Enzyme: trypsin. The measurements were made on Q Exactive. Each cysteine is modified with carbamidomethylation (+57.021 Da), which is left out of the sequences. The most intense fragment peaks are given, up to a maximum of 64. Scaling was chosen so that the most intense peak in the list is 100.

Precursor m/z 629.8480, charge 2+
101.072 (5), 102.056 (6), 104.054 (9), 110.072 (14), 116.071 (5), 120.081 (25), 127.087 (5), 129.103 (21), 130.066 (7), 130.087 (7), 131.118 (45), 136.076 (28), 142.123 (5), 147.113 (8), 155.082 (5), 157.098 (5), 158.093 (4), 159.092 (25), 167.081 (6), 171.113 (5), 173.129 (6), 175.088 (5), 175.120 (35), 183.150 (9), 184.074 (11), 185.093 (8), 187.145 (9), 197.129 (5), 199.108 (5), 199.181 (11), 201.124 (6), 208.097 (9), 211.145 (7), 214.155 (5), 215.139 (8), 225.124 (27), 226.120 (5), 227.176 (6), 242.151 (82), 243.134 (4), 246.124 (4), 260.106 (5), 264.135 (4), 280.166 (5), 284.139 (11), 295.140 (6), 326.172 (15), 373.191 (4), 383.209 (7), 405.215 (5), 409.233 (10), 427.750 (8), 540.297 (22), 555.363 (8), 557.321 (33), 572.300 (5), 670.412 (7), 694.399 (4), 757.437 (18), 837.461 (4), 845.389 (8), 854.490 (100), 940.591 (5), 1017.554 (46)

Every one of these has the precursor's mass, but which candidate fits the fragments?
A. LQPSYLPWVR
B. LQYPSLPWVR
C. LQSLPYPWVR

B, peptide LQYPSLPWVR.

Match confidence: 0.99
Marked peaks: 175.120 [y1], 557.321 [y4], 670.412 [y5], 757.437 [y6], 854.490 [y7], 427.750 [y7 2+], 1017.554 [y8], 242.151 [b2], 405.215 [b3], 158.093 [y1-NH3], 540.297 [y4-NH3], 837.461 [y7-NH3], 225.124 [b2-NH3], 214.155 [a2], 157.098 [internal PS-CO], 167.081 [internal PS-H2O], 173.129 [internal SL-CO], 183.150 [internal LP-CO], 185.093 [internal PS], 201.124 [internal SL], 211.145 [internal LP], 284.139 [internal PW], 383.209 [internal PWV], 101.072 [imm. Q], 136.076 [imm. Y], 159.092 [imm. W]